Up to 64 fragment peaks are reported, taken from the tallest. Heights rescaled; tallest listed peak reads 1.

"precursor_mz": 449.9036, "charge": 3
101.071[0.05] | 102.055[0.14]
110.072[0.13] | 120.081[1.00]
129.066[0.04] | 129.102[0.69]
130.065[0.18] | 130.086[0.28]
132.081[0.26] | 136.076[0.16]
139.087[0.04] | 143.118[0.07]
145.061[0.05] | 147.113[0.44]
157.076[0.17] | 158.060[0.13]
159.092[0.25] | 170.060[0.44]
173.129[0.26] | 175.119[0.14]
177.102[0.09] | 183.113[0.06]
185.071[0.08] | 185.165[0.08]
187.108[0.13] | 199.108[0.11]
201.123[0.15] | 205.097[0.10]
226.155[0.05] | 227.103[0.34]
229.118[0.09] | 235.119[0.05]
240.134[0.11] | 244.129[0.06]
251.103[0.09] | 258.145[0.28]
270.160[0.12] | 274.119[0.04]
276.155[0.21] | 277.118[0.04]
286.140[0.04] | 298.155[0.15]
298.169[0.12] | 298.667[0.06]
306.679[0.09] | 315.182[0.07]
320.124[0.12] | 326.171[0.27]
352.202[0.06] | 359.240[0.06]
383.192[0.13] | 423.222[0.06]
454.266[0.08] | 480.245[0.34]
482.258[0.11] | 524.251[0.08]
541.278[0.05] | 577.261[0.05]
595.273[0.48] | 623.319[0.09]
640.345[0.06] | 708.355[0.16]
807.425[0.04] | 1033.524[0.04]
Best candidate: WKPEVLDGFEK
Reliability: 99%
Chemical formula: C64H94N14O18; Theoretical neutral mass: 1346.6871 Da; Error: +1.4 ppm; Explained intensity: 64%; Bond coverage: 8 of 10; Source protein: Oligoribonuclease (orn, B6EMR3); Position in protein: 144-154; Taxon: Aliivibrio salmonicida; Measured neutral mass: 1346.689 Da; Order not fixed by the main ion series: W1-K2, P3-E4
Assignments:
147.113 → y(1) +K
276.155 → y(2) +E
423.222 → y(3) +F
480.245 → y(4) +G
595.273 → y(5) +D
708.355 → y(6) +L
807.425 → y(7) +V
1033.524 → y(9) +PE
315.182 → b(2) +WK
541.278 → b(4) +PE
640.345 → b(5) +V
129.102 → y(1)-H2O
130.086 → y(1)-NH3
258.145 → y(2)-H2O
577.261 → y(5)-H2O
298.155 → b(2)-NH3
524.251 → b(4)-NH3
623.319 → b(5)-NH3
177.102 → internal-GF-CO
199.108 → internal-PE-CO
201.123 → internal-EV-CO
205.097 → internal-GF
226.155 → internal-KP
227.103 → internal-PE
229.118 → internal-EV
277.118 → internal-FE
286.140 → internal-LDG
320.124 → internal-DGF
326.171 → internal-PEV
454.266 → internal-KPEV
102.055 → immonium E
120.081 → immonium F
159.092 → immonium W

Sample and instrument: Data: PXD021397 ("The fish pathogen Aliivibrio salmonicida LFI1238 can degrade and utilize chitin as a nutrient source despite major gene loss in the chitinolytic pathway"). Species: Aliivibrio salmonicida LFI1238. Sample details: strain: LFI1238; medium: minimal medium with 1% beta-chitin as sole carbon source; time: mid-exponential phase. The proteins underwent trypsin digestion. Instrument: Q Exactive; fragmentation: HCD.